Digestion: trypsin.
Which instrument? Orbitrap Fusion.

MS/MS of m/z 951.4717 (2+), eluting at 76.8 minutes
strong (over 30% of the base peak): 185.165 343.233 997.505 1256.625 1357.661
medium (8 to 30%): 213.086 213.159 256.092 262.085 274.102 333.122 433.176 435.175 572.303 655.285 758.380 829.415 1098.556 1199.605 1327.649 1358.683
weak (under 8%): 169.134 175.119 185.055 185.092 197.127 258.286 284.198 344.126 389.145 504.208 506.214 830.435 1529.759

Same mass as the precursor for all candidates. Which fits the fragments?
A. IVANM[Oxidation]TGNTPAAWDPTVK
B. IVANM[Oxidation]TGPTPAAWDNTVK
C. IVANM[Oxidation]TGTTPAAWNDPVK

Option C.

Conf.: secure
Assigned peaks:
169.134,int PV-CO
185.092,int DP-CO
185.165,a2+
197.127,int PV
213.086,int DP
213.159,b2+
262.085,int NM[Oxidation]
284.198,b3+
333.122,int ANM[Oxidation]
343.233,y3+
572.303,y5+
655.285,int PAAWND
758.380,y6+
829.415,y7+
997.505,y9+
1098.556,y10+
1199.605,y11+
1256.625,y12+
1357.661,y13+